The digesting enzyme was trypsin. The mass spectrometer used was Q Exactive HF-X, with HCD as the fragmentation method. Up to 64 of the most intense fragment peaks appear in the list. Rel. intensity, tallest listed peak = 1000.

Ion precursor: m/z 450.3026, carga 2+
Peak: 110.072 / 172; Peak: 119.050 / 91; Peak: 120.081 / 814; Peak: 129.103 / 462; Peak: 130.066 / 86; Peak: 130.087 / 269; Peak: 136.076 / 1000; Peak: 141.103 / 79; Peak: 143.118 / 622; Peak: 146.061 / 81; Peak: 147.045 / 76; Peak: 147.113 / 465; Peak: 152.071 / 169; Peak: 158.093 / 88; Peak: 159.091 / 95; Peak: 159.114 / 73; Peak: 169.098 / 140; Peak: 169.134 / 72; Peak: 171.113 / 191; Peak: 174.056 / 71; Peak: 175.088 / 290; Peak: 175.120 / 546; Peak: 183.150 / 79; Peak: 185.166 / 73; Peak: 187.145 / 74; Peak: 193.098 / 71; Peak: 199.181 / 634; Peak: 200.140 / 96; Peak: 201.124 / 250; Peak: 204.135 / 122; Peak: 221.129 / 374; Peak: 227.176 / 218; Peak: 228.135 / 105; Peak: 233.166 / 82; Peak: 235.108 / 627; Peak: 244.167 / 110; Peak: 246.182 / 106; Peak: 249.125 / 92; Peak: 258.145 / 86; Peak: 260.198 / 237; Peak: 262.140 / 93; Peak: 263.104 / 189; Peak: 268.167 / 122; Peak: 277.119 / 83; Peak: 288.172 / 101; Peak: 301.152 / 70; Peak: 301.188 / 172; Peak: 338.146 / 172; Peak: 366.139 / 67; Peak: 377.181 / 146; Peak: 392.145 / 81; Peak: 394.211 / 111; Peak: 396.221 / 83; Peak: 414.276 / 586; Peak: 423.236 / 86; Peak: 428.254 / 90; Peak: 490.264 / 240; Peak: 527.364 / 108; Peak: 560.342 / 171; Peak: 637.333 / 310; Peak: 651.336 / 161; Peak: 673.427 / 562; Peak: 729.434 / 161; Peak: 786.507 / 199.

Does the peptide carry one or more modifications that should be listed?
None to report.

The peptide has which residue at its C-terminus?
Lysine, written K.

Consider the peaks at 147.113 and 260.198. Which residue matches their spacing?
Taking the difference yields 113.085, in agreement with leucine or isoleucine (L/I), residue mass 113.084.

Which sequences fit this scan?
LLINSVIK (very strong, 98%)

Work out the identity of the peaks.
147.113: y1 | 260.198: y2 | 560.342: y5 | 673.427: y6 | 786.507: y7 | 227.176: b2 | 129.103: y1-H2O | 130.087: y1-NH3 | 199.181: a2 | 301.152: internal NSV | 428.254: internal LINS

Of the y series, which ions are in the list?
y1, y2, y5, y6 and y7.

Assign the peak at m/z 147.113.
At m/z 147.113 the ion is y1, which denotes the last residue (K), charge 1+.

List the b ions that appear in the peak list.
b2.